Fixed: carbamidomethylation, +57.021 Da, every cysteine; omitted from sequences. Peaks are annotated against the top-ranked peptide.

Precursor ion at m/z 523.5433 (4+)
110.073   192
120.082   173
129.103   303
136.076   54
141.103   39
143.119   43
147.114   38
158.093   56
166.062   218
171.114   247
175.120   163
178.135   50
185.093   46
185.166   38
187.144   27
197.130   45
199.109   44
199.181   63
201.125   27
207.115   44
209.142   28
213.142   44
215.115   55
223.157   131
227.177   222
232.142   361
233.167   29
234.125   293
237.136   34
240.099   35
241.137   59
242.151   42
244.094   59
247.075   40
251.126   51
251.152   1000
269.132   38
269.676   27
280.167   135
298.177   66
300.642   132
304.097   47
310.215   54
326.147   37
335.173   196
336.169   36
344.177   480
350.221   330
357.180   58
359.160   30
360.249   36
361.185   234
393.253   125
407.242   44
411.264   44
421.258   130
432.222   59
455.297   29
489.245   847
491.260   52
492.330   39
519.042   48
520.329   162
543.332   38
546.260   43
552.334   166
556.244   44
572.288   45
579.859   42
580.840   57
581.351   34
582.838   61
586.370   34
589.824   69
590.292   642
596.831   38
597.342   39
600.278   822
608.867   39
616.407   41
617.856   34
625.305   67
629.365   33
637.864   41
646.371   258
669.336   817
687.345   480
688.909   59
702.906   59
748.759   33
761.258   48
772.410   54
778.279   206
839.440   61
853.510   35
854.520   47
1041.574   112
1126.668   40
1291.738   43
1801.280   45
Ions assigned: 110.073 imm H, 143.119 int VA-CO, 158.093 y1-NH3+, 171.114 int VA, 175.120 y1+, 199.109 int PT, 209.142 int HV-CO, 215.115 y2-NH3+, 223.157 a2+, 232.142 y2+, 237.136 int HV, 242.151 int LQ, 244.094 int QD, 247.075 int DM, 251.152 b2+, 304.097 int DMG, 335.173 y7-H2O++, 344.177 y7++, 350.221 b3+, 357.180 int LQD, 359.160 int TGAE, 361.185 y3+, 407.242 int HVAV, 421.258 b4+, 432.222 y4+, 489.245 y5+, 492.330 a5+, 519.042 p-H2O++++, 520.329 b5+, 543.332 b10-H2O++, 552.334 b10++, 572.288 y6-H2O+, 590.292 y6+, 617.856 b11++, 646.371 b12++, 669.336 y7-H2O+, 687.345 y7+, 702.906 b13++, 839.440 y9-H2O+, 1291.738 b12+
Peptide: LHVAVKVLQDMGLPTGAEGR - 0.99
Molecular formula: C91H155N27O27S | Bond coverage: 14 of 19 | Protein match: Interleukin enhancer-binding factor 3 (ILF3, Q12906) | Taxon: Homo sapiens | Observed mass: 2090.144 Da

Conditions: The sample derives from Homo sapiens. Proteins were digested with trypsin. The experiment used HCD for fragmentation.